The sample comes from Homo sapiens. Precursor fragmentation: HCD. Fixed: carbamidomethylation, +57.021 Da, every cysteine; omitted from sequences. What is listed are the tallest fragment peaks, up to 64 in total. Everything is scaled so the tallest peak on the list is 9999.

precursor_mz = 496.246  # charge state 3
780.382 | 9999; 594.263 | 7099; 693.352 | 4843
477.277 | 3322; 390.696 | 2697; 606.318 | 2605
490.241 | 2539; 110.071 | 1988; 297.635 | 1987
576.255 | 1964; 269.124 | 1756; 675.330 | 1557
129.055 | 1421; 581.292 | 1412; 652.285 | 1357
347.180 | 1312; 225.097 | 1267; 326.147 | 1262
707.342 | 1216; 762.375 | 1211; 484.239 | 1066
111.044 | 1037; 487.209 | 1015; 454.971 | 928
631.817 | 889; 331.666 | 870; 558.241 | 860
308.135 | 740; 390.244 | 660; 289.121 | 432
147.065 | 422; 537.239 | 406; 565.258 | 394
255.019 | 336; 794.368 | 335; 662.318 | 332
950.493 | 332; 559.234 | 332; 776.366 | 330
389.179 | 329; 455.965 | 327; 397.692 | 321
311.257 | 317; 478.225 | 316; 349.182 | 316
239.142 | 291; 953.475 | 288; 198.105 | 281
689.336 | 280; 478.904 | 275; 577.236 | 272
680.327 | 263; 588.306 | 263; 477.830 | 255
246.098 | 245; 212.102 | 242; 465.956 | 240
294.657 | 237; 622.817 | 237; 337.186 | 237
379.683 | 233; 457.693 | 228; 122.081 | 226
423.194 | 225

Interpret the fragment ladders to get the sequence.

Taking the precursor at m/z 496.246 with its charge of 3+, we get a neutral mass of 1485.716 Da.

With water plus a proton (19.018) as the starting point, the y ladder from the C-terminus reads:
y? 390.244: +371.226 = a gap (residues unknown)
y? 477.277: +87.033 = S
y? 606.318: +129.041 = E
y? 693.352: +87.034 = S
y? 780.382: +87.030 = S
y? 950.493: +170.111 = a gap that fits A + V, or G + L/I (order open)
Subtracting the last y ion from MH+: 536.23 = a gap (residues unknown)

b-ion series, N-terminus onward, starting at 1.007 (a proton):
b2 225.097: +224.090 = a gap that fits H + S (order open)
b3 326.147: +101.050 = T
b4 423.194: +97.047 = P
b5 537.239: +114.045 = N
b6 594.263: +57.024 = G
b7 707.342: +113.079 = L/I
b8 794.368: +87.026 = S

That gives [gap 224.090]TPNGLSSES[gap 371.226]; these steps do not settle the rest. L is written for L/I.

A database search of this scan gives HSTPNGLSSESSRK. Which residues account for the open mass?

HS weighs 224.091, for the gap of 224.090.
SRK weighs 371.228, for the gap of 371.226.
Peptide mass: 1485.717 Da (calculated).

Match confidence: very high, 99%
Annotated peaks: imm(H) at 110.071, b4²⁺ at 212.102, b2 at 225.097, y4²⁺ at 239.142, b5²⁺ at 269.124, b6-NH3²⁺ at 289.121, y5-H2O²⁺ at 294.657, b6²⁺ at 297.635, b3-H2O at 308.135, b3 at 326.147, y6²⁺ at 347.180, b8-NH3²⁺ at 389.179, y3 at 390.244, y7²⁺ at 390.696, b8²⁺ at 397.692, b4 at 423.194, y4 at 477.277, precursor-H2O³⁺ at 490.241, b5 at 537.239, b6-H2O at 576.255, b6-NH3 at 577.236, y11²⁺ at 581.292, y5-H2O at 588.306, b6 at 594.263, y5 at 606.318, y12-H2O²⁺ at 622.817, y12²⁺ at 631.817, y13²⁺ at 675.330, b7-H2O at 689.336, y6 at 693.352, b7 at 707.342, y7-H2O at 762.375, b8-H2O at 776.366, y7 at 780.382, b8 at 794.368, y9 at 950.493